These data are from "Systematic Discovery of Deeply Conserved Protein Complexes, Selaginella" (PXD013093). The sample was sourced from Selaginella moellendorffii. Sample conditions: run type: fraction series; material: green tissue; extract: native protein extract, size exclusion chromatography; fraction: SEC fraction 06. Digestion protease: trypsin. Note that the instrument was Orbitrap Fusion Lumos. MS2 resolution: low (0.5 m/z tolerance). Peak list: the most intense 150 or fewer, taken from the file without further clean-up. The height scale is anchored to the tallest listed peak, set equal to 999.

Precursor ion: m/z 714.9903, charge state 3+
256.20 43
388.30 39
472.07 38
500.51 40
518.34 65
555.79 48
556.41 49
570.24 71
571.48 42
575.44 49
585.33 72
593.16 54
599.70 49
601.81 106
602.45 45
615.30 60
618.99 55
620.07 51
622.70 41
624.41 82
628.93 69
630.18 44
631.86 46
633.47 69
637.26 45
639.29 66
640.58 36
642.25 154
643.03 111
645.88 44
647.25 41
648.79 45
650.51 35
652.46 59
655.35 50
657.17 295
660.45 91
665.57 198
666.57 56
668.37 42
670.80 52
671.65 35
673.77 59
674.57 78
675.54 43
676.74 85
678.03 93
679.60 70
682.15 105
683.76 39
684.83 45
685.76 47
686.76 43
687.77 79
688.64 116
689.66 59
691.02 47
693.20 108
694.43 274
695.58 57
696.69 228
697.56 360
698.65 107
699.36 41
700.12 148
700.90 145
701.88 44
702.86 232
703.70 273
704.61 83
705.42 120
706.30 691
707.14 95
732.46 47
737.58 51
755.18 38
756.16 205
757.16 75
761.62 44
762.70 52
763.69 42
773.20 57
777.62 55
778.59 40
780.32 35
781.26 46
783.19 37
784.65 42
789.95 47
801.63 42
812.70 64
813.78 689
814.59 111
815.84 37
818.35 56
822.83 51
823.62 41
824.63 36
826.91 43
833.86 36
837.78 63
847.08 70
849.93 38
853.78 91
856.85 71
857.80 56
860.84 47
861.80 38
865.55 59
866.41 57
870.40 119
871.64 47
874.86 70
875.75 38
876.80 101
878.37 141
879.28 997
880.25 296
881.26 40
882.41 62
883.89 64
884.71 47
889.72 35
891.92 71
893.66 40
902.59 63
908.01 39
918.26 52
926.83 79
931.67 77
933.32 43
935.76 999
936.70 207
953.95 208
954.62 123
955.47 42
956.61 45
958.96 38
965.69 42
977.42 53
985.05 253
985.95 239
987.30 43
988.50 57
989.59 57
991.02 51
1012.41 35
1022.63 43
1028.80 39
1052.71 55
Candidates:
1. SSVLMDVKPW[Dioxidation]DDETDM[Oxidation]VK: 0.80
Measured neutral mass: 2141.949 Da
Annotation:
- 642.25: y10^2
- 706.30: y11^2
- 756.16: y12^2
- 813.78: y13^2
- 879.28: y14^2
- 935.76: y15^2
- 985.05: y16^2
- 657.17: y16^3
- 518.34: b5
- 732.46: b7
- 703.70: b12^2
- 697.56: y11-H2O^2
- 694.43: b12-H2O^2